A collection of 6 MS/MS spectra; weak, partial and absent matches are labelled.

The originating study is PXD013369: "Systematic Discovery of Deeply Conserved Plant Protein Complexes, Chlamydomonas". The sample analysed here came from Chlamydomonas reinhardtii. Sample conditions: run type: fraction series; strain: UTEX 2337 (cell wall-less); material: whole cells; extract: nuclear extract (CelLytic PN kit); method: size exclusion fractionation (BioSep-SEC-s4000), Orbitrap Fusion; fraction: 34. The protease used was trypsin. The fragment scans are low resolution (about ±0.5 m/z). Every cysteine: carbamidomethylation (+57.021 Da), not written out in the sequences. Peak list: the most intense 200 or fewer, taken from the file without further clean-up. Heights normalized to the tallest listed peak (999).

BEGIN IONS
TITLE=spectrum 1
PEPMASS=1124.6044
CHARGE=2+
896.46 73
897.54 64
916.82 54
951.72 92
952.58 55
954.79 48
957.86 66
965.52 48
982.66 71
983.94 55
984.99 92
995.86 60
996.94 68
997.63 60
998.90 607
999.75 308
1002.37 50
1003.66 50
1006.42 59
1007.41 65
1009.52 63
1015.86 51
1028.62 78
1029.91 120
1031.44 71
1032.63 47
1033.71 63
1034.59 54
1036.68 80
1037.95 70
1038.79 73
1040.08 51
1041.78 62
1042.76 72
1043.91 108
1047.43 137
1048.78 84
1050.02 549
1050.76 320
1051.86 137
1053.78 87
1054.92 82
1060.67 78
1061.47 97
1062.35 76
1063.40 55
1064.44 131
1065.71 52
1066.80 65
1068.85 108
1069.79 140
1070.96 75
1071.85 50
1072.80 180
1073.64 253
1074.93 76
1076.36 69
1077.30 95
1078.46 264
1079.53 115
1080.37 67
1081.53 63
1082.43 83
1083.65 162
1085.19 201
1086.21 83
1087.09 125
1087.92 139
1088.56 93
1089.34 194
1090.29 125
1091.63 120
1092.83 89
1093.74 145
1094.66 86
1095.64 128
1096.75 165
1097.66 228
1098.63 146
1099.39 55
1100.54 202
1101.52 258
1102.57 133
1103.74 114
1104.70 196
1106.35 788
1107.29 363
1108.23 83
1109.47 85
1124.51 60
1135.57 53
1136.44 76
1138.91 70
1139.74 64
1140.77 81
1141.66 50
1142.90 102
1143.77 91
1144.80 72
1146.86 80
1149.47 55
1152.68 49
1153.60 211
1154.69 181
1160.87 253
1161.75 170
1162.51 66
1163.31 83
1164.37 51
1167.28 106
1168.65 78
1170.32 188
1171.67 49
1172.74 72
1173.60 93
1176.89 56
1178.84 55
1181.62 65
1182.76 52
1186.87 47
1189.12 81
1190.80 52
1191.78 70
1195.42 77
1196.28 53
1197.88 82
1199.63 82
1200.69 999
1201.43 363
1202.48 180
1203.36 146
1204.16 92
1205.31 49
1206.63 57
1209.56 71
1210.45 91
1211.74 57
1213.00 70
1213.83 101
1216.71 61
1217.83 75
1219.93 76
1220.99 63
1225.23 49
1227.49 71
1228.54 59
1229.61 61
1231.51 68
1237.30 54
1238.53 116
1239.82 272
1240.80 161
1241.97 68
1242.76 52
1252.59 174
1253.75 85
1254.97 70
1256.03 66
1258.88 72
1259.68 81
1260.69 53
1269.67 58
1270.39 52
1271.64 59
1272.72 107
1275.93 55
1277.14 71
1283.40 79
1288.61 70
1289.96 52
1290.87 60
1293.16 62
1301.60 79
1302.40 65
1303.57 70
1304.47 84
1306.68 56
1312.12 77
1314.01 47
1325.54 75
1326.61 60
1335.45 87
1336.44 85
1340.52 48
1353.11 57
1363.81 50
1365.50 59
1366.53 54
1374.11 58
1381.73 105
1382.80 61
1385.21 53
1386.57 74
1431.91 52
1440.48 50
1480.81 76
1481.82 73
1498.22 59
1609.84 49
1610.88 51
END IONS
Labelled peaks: 896.46 -> y8, 1009.52 -> y9, 1096.75 -> y10, 1153.60 -> y11, 1252.59 -> y12, 1381.73 -> y13, 1609.84 -> y15, 1154.69 -> y11 isotope, 1253.75 -> y12 isotope, 1382.80 -> y13 isotope, 1610.88 -> y15 isotope
Plausible peptides:
* LIGQLLEVEVGSLTDSVAEFK selected as M+1 - 60%
Measured neutral mass: 2247.194 Da (M+1 peak)

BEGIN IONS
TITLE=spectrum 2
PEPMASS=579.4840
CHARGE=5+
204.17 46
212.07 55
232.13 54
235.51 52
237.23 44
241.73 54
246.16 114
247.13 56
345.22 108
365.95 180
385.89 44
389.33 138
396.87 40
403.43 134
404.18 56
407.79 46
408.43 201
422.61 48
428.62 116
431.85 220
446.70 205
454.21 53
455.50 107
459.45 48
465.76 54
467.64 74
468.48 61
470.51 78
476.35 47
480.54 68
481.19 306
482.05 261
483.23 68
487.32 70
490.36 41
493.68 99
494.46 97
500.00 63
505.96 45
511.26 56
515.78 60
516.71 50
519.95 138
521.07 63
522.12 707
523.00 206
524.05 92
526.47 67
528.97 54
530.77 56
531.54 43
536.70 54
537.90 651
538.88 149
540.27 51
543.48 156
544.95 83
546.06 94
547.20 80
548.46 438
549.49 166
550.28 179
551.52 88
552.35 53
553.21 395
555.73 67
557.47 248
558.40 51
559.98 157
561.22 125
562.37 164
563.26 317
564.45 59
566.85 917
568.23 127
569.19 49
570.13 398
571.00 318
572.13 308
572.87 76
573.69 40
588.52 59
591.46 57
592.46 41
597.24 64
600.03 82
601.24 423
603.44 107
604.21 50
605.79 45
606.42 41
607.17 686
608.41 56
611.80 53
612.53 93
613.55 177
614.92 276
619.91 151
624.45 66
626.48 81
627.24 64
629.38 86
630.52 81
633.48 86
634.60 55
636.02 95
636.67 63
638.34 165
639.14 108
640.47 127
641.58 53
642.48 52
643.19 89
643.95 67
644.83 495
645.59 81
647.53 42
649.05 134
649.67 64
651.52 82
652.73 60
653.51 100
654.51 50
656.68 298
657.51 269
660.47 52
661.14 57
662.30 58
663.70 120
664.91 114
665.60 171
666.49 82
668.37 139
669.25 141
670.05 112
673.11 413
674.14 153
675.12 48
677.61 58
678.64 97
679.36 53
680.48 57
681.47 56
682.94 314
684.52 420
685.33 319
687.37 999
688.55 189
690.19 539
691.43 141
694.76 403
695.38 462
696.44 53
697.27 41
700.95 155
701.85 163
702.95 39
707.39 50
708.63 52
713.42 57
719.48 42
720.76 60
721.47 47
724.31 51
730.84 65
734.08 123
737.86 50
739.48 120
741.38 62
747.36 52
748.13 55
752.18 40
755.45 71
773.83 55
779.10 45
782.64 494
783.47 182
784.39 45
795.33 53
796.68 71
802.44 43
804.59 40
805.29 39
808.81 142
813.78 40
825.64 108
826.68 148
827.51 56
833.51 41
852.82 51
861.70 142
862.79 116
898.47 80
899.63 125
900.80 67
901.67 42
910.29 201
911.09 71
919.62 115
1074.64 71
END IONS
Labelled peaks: 246.16 -> y2, 345.22 -> y3, 629.38 -> y5, 782.64 -> y13²⁺, 522.12 -> y13³⁺, 861.70 -> y15²⁺, 607.17 -> y16³⁺, 644.83 -> y17³⁺, 237.23 -> b2, 668.37 -> b6, 805.29 -> b7, 403.43 -> b7²⁺, 431.85 -> b8²⁺, 1074.64 -> b10, 537.90 -> b10²⁺, 614.92 -> b12²⁺, 665.60 -> b13²⁺, 481.19 -> b9²⁺ or b4-NH3
Plausible peptides:
* HVM(+15.99)NLGHGVLPGTPEDHVGHYFHVAR selected as M+1 - 98%
Mods: oxidation on M3; Species: Chlamydomonas reinhardtii; Measured neutral mass: 2892.384 Da (M+1 peak); Order taken from the database: H1-V2, M3-G6, P14-Y21, F22-H23, A25-R26

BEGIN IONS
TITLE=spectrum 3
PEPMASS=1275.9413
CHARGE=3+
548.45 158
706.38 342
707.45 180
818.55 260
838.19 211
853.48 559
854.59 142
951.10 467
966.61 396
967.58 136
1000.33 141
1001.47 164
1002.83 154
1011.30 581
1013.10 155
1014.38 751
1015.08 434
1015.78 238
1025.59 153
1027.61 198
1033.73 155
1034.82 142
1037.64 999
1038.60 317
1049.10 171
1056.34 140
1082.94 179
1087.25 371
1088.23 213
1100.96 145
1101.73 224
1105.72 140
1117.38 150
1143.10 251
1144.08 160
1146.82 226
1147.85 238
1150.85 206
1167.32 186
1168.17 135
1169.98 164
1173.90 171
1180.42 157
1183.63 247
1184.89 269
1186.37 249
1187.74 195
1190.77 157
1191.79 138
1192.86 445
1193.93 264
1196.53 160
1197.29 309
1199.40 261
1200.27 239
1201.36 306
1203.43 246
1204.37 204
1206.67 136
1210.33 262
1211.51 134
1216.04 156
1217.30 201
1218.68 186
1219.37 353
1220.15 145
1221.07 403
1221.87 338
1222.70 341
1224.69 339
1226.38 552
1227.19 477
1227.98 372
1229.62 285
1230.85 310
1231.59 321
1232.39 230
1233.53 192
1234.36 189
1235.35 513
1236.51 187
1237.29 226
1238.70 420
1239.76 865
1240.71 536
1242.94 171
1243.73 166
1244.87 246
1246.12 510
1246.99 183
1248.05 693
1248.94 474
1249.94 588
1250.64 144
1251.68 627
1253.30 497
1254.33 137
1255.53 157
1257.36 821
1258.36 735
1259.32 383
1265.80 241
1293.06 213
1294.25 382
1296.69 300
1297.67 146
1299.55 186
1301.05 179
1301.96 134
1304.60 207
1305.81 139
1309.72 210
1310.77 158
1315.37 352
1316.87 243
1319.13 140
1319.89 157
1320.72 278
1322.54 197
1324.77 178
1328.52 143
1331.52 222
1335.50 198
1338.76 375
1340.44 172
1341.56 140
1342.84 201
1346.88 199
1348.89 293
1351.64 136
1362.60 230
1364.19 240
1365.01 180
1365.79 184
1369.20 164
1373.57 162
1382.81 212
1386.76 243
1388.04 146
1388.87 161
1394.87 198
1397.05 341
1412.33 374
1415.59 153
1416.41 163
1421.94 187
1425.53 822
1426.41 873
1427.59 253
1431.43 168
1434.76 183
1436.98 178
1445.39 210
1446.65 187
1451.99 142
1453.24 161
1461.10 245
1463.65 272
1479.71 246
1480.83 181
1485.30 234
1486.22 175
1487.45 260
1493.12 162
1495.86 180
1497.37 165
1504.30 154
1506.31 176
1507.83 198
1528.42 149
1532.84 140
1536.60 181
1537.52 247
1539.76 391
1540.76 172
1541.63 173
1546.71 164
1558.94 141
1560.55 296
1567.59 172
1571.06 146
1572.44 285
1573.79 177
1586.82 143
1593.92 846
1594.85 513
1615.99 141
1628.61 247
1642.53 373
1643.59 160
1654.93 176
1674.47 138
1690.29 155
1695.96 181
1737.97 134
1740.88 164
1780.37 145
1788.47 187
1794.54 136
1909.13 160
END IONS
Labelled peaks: 548.45 -> y6, 706.38 -> y8, 853.48 -> y9, 966.61 -> y10, 1037.64 -> y11, 1150.85 -> y12, 1265.80 -> y13, 1479.71 -> y15, 1593.92 -> y16, 1740.88 -> y17, 1143.10 -> y22²⁺, 1504.30 -> y28²⁺, 818.55 -> b7, 1394.87 -> b24²⁺, 1560.55 -> b27²⁺, 707.45 -> y8 isotope, 854.59 -> y9 isotope, 967.58 -> y10 isotope, 1038.60 -> y11 isotope, 1480.83 -> y15 isotope, 1594.85 -> y16 isotope
Plausible peptides:
* KQEFEGVSYTIEELTENSFNDVDIALFSAGGSISK selected as M+1 - 35%
* KQEFEGVSYTIEELTEN(+0.98)SFNDVDIALFSAGGSISK - 20%
* KQEFEGVSYTIEELTENSFN(+0.98)DVDIALFSAGGSISK - 20%
* KQ(+0.98)EFEGVSYTIEELTENSFNDVDIALFSAGGSISK - 5%
Species: Chlamydomonas reinhardtii; Measured neutral mass: 3824.802 Da (M+1 peak)

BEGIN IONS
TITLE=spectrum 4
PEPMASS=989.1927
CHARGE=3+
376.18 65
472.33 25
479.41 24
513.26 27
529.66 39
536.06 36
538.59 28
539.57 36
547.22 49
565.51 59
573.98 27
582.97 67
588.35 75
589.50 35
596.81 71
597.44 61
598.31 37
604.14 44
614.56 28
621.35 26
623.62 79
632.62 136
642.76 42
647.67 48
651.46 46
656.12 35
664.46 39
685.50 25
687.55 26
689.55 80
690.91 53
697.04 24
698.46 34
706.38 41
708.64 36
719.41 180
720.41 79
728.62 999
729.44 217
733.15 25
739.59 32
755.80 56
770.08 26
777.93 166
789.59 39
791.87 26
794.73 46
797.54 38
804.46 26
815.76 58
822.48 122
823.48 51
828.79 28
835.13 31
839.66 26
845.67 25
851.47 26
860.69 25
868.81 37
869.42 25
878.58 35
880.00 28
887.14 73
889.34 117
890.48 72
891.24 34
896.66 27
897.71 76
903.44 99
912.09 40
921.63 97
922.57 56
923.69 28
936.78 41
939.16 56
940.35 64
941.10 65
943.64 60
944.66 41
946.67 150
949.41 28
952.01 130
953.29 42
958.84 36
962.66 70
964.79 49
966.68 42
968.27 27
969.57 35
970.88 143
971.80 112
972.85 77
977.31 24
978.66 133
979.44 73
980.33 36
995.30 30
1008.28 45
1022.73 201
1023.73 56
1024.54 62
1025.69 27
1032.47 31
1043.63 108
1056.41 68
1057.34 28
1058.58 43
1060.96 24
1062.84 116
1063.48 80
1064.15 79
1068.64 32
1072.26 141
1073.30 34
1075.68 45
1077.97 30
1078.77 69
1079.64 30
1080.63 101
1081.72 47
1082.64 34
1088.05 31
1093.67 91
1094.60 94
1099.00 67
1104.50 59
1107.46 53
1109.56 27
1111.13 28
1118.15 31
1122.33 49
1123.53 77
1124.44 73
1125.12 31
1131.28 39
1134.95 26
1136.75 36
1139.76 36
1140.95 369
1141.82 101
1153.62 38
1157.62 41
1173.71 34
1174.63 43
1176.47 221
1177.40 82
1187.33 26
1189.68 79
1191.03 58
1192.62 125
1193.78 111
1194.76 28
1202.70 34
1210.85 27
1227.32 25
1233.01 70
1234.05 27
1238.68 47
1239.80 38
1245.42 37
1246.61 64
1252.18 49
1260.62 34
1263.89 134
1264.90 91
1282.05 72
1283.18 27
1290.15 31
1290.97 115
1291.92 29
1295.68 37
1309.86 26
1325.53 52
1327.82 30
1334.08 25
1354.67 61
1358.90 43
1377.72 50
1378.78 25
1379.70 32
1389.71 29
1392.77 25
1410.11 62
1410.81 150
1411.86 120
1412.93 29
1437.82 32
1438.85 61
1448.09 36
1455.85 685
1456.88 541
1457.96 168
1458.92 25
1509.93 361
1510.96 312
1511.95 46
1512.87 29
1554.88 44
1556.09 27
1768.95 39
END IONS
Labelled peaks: 588.35 -> y6, 687.55 -> y7, 943.64 -> y9, 1173.71 -> y11, 1455.85 -> y14, 728.62 -> y14²⁺, 1554.88 -> y15, 777.93 -> y15²⁺, 1072.26 -> y21²⁺, 1140.95 -> y22²⁺, 1176.47 -> y23²⁺, 685.50 -> b7, 822.48 -> b8, 921.63 -> b9, 1093.67 -> b11, 1192.62 -> b12, 1263.89 -> b13, 632.62 -> b13²⁺, 1509.93 -> b15, 719.41 -> y14-H2O²⁺, 903.44 -> b9-H2O or y26³⁺, 1022.73 -> y20²⁺ or b10, 1410.81 -> b14 or y27²⁺, 589.50 -> y6 isotope, 823.48 -> b8 isotope, 922.57 -> b9 isotope, 944.66 -> y9 isotope, 1193.78 -> b12 isotope, 1264.90 -> b13 isotope, 1456.88 -> y14 isotope, 1510.96 -> b15 isotope
Plausible peptides:
* SGLQDLAHVTAVAFVPGQDDKQVLVGTAK selected as M+1 - 98%
Mods: none; Species: Chlamydomonas reinhardtii; Measured neutral mass: 2964.556 Da (M+1 peak); Order taken from the database: S1-L6, T10-A11, P16-Q18, K21-Q22, L24-K29

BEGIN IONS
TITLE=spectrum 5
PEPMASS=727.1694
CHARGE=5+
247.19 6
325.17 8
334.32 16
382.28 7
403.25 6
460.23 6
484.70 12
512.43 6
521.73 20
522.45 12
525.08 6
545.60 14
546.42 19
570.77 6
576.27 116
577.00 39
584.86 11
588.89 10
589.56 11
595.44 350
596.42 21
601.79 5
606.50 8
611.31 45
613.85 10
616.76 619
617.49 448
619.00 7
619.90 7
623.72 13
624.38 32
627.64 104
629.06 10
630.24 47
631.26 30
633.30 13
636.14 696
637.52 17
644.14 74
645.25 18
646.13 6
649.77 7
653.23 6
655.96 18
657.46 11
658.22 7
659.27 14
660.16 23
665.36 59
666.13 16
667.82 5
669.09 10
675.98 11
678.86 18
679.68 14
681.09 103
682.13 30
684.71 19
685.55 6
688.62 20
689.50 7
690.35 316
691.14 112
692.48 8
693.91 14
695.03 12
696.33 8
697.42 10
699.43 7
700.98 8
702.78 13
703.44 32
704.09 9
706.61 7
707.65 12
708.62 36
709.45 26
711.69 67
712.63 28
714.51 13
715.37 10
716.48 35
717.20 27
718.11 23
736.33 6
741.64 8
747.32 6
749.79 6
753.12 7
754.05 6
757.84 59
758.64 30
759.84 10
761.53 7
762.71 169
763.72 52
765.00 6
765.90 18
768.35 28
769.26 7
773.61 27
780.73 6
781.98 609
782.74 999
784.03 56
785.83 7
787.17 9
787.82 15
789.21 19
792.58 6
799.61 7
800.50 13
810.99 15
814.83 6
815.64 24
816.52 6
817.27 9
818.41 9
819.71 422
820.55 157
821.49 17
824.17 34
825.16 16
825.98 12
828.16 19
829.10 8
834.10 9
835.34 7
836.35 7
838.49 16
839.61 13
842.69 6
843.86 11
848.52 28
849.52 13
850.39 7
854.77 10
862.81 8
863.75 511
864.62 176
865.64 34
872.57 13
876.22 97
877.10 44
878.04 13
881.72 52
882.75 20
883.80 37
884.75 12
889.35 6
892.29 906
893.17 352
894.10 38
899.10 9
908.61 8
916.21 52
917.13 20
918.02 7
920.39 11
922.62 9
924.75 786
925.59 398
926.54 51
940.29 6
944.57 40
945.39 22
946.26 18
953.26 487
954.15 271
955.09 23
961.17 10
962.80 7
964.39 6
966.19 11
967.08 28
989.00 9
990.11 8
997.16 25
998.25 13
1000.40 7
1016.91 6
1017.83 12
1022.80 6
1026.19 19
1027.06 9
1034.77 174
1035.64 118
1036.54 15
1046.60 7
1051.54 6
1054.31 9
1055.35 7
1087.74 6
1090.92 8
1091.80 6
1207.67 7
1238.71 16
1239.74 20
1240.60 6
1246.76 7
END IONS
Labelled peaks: 681.09 -> y10²⁺, 762.71 -> y11²⁺, 819.71 -> y12²⁺, 876.22 -> y13²⁺, 924.75 -> y14²⁺, 953.26 -> y15²⁺, 1034.77 -> y16²⁺, 690.35 -> y16³⁺, 781.98 -> b14²⁺, 863.75 -> b15²⁺, 576.27 -> b15³⁺, 892.29 -> b16²⁺, 627.64 -> b17³⁺, 997.16 -> b18²⁺
Plausible peptides:
* KSGVNFTSIRPVYIYGPLNYNPVEEWFFHR selected as M+2 - 80%
* KSGVNFTSIRPVYIYGPLNYN(+0.98)PVEEWFFHR selected as M+1 - 5%
Species: Chlamydomonas reinhardtii; Measured neutral mass: 3630.811 Da (M+2 peak)

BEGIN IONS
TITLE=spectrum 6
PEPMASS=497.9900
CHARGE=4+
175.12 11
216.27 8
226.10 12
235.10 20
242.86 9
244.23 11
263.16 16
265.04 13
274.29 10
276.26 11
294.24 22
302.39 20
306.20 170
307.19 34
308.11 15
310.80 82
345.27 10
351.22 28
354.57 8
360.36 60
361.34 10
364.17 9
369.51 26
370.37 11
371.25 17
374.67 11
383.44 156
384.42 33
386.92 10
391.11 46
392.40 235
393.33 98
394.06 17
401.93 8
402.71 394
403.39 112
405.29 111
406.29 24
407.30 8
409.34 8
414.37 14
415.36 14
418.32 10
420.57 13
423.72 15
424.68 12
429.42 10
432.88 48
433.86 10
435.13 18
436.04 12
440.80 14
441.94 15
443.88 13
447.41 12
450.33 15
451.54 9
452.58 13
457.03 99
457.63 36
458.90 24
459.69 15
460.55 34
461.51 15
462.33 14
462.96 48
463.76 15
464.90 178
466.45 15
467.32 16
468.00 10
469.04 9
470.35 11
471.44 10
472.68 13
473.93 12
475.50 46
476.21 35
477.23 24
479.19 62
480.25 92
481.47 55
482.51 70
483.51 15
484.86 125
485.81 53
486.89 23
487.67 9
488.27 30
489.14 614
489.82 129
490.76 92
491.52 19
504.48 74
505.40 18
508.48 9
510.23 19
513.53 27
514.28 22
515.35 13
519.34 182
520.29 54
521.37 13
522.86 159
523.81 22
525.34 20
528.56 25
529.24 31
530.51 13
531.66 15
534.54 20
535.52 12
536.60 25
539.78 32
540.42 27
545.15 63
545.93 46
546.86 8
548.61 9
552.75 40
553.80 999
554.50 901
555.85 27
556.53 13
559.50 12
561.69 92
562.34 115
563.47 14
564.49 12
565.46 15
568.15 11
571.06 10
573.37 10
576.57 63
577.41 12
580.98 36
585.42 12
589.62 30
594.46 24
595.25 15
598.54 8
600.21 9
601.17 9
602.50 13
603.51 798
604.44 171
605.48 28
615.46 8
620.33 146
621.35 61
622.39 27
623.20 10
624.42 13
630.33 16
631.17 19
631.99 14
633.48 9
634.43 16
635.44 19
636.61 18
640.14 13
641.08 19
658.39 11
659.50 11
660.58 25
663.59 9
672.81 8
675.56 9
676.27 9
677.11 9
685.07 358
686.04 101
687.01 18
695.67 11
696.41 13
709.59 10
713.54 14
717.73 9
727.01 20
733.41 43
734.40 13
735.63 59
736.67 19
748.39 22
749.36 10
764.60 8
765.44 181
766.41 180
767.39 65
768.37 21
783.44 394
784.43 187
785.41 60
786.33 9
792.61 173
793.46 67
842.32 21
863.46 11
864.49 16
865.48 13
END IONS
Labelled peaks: 306.20 -> y2, 405.29 -> y3, 519.34 -> y4, 620.33 -> y5, 310.80 -> y5²⁺, 783.44 -> y6, 392.40 -> y6²⁺, 553.80 -> b9²⁺, 603.51 -> b10²⁺, 402.71 -> b10³⁺, 685.07 -> b11²⁺, 457.03 -> b11³⁺, 792.61 -> b13²⁺, 561.69 -> b14³⁺, 765.44 -> y6-H2O, 406.29 -> y3 isotope, 520.29 -> y4 isotope, 621.35 -> y5 isotope, 784.43 -> y6 isotope
Plausible peptides:
* DKFRECGNVVYTNVMR selected as M+1 - 99%
Mods: only the fixed ones; Species: Chlamydomonas reinhardtii; Measured neutral mass: 1987.931 Da (M+1 peak); Order taken from the database: D1-V9, M15-R16